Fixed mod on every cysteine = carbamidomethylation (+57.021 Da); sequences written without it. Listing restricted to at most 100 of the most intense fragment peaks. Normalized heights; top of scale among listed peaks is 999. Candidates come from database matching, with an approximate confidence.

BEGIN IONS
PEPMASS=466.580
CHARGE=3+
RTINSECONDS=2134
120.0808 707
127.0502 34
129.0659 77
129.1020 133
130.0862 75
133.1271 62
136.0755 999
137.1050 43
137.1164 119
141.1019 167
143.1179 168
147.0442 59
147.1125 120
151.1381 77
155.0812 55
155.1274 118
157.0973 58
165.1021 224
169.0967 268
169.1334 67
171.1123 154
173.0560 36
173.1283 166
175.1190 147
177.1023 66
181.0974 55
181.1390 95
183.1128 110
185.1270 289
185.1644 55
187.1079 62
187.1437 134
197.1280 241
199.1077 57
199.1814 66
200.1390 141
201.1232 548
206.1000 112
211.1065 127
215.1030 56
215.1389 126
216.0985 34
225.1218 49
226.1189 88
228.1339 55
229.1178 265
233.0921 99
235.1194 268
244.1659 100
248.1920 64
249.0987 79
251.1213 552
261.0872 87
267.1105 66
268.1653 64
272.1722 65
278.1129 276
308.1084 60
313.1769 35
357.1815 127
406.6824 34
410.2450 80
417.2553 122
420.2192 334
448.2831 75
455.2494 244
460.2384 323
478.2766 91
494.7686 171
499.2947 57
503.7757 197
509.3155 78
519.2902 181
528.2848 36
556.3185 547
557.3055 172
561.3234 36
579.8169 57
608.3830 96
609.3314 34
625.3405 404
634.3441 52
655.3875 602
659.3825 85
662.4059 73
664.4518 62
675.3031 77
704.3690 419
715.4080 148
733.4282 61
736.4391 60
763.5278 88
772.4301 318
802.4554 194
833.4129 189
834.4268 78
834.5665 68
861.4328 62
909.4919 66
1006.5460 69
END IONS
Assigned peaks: y1+ at 175.12, y4+ at 420.22, y5+ at 519.29, y7+ at 715.41, y8+ at 772.43, y9+ at 909.49, y9++ at 455.25, y10+ at 1006.55, y10++ at 503.78, b2+ at 278.11, y10-H2O++ at 494.77, b2-NH3+ at 261.09, b8-NH3+ at 861.43, immonium Y at 136.08
Assignment: YNIPHGPVVGSTR with an M+1 precursor (0.90)
Mods: none; Calculated mass: 1395.7259 Da; Share of listed intensity explained: 22%; Protein: Emerin (EMD, P50402); Location: 19-31; Species: Homo sapiens; Measured neutral mass: 1396.718 Da (M+1 peak); Order taken from the database: Y1-N2, P7-V8, G10-T12

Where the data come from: Derived from Homo sapiens. Experimental condition: material: cells. enzyme=trypsin. Fragment ions were generated by HCD.